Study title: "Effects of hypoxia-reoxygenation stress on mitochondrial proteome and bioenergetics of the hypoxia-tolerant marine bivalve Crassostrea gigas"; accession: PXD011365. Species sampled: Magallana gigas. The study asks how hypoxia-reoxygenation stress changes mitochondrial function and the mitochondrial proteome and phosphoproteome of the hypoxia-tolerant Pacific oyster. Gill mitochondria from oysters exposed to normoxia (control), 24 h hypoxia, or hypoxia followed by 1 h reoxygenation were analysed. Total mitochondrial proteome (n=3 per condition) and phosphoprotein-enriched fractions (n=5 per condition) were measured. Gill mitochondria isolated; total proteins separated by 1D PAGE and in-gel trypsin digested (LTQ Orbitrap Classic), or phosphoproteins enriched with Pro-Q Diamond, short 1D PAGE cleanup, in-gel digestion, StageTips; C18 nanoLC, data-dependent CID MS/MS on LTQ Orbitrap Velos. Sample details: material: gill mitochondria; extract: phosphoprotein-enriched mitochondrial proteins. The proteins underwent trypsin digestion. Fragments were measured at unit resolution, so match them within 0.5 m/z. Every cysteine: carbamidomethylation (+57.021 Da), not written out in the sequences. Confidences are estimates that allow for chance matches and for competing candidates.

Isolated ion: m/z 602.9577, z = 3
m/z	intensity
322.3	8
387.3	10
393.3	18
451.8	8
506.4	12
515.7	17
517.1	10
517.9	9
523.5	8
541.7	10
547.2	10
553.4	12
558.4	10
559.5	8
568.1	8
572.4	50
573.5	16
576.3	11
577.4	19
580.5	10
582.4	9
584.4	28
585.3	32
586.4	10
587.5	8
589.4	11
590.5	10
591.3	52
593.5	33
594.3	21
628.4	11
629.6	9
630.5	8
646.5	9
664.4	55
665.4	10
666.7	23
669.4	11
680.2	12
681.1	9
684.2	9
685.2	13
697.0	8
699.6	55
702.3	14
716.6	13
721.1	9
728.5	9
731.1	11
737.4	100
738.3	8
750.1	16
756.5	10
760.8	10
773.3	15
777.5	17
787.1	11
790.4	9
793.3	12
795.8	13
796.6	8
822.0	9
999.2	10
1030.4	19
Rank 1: SEEENLAEQLSETSLK - 99%
Modifications: none
Elemental formula: C74H123N19O33
Calculated monoisotopic mass: 1805.8531 Da
Precursor error: -1.0 ppm
Share of listed intensity explained: 25%
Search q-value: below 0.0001
Source protein: PAN2-PAN3 deadenylation complex catalytic subunit PAN2 (PAN2, K1PF10)
Residues: 696-711
Organism: Magallana gigas
Stretches of unproven order: S1-E2, E3-L6, E12-K16
What each peak is:
322.3	8	unassigned
387.3	10	unassigned
393.3	18	unassigned
451.8	8	b8^2+
506.4	12	unassigned
515.7	17	b9^2+
517.1	10	unassigned
517.9	9	unassigned
523.5	8	unassigned
541.7	10	unassigned
547.2	10	unassigned
553.4	12	y10^2+
558.4	10	unassigned
559.5	8	unassigned
568.1	8	unassigned
572.4	50	b10^2+
573.5	16	unassigned
576.3	11	unassigned
577.4	19	y5
580.5	10	unassigned
582.4	9	unassigned
584.4	28	unassigned
585.3	32	unassigned
586.4	10	unassigned
587.5	8	unassigned
589.4	11	unassigned
590.5	10	unassigned
591.3	52	unassigned
593.5	33	unassigned
594.3	21	unassigned
628.4	11	unassigned
629.6	9	unassigned
630.5	8	unassigned
646.5	9	unassigned
664.4	55	y6
665.4	10	y6 isotope
666.7	23	unassigned
669.4	11	unassigned
680.2	12	unassigned
681.1	9	unassigned
684.2	9	unassigned
685.2	13	b6-NH3
697.0	8	unassigned
699.6	55	unassigned
702.3	14	b6
716.6	13	unassigned
721.1	9	unassigned
728.5	9	unassigned
731.1	11	unassigned
737.4	100	unassigned
738.3	8	unassigned
750.1	16	unassigned
756.5	10	unassigned
760.8	10	unassigned
773.3	15	b7
777.5	17	y7
787.1	11	unassigned
790.4	9	unassigned
793.3	12	unassigned
795.8	13	y14^2+
796.6	8	unassigned
822.0	9	unassigned
999.2	10	unassigned
1030.4	19	b9